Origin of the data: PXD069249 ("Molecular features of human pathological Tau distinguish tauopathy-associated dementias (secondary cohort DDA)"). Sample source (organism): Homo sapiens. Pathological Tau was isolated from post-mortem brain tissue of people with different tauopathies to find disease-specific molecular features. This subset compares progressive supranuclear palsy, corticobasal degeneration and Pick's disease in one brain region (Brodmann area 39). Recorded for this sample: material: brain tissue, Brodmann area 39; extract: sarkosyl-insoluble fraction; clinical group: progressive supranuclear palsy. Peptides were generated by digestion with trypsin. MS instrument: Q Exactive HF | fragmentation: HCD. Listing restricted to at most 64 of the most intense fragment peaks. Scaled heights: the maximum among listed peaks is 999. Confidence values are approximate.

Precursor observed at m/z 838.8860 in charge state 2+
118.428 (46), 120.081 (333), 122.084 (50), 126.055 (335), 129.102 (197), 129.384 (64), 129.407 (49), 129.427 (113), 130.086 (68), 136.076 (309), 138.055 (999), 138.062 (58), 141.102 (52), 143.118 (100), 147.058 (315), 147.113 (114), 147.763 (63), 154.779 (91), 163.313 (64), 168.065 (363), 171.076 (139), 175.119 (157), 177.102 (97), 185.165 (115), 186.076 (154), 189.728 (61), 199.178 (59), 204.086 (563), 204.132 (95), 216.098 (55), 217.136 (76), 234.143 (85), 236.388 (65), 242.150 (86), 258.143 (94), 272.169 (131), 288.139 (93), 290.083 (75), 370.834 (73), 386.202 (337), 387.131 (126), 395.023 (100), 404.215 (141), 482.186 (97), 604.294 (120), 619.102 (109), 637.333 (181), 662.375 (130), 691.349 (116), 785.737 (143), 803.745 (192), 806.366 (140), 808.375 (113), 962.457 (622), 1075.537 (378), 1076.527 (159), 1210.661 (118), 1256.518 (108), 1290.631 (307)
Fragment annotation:
| m/z | ion |
|---|---|
| 962.457 | y8 |
| 1075.537 | y9 |
| 386.202 | y3-H2O |
| 147.058 | a1 |
| 1290.631 | y11 |
| 129.102 | y1-H2O |
| 404.215 | y3 |
| 806.366 | y6 |
| 387.131 | b3 |
| 691.349 | y5 |
| 147.113 | y1 |
| 1256.518 | b11-NH3 |
| 258.143 | y2-NH3 |
| 130.086 | y1-NH3 |
Leading candidate: C[Propionamide]PDNTLGVDC[Propionamide]IEQK
Confidence: 99%
Close rivals: none found
Precursor mass error: +1.7 ppm
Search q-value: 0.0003
From protein: Nidogen-1 (NID1, P14543)
Organism: Homo sapiens
Observed mass: 1675.757 Da